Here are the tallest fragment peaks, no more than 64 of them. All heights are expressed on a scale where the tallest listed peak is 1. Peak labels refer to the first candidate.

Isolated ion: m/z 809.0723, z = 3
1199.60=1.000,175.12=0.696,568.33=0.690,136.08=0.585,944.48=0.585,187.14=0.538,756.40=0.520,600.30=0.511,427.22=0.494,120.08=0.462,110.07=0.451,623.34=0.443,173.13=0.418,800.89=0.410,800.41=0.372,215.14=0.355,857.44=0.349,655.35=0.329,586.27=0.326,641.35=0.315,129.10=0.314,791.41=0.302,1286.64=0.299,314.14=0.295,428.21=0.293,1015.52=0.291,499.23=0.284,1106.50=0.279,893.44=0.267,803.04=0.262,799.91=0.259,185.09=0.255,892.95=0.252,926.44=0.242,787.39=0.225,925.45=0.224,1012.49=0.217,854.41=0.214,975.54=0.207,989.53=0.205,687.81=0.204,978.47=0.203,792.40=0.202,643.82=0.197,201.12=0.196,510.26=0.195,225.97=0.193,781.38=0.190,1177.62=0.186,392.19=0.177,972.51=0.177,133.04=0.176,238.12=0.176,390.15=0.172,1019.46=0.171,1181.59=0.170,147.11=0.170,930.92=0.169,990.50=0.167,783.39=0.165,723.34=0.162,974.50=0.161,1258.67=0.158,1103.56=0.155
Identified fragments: {"175.12": "y1+", "568.33": "y6+", "655.35": "y7+", "756.40": "y8+", "857.44": "y9+", "944.48": "y10+", "1015.52": "y11+", "1199.60": "y13+", "600.30": "y13++", "1286.64": "y14+", "643.82": "y14++", "215.14": "b2+", "641.35": "b6+", "1181.59": "y13-H2O+", "510.26": "b5-H2O+", "623.34": "b6-H2O+", "187.14": "a2+", "314.14": "internal PSE", "390.15": "internal C(+57.02)AAS", "427.22": "internal LPSE", "499.23": "internal PVC(+57.02)AA", "586.27": "internal PVC(+57.02)AAS", "133.04": "imm C(cam)"}
Candidate: TLPSEIPVC(+57.02)AASPSASTTSPAGPAR
Confidence: 0.90
Theoretical neutral mass: 2424.1955 Da
From protein: Beta-2-glycoprotein 1 (SMAX5B_007334, A0A2U9BQI6)
Order not shown by the fragments: T1-L2, P3-I6, P7-A11, P13-S14, P20-A24

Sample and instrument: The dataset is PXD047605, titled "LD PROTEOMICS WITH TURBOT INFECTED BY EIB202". The biological material was derived from Scophthalmus maximus. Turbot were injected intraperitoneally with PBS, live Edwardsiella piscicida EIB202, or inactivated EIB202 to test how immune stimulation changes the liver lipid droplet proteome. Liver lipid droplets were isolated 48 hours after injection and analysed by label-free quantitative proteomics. Sample conditions: material: liver lipid droplets; time: 48 hours post-injection; treatment: PBS injection (control). The peptides come from proteins digested with trypsin. Fragmentation was carried out by HCD, with Q Exactive HF as the instrument.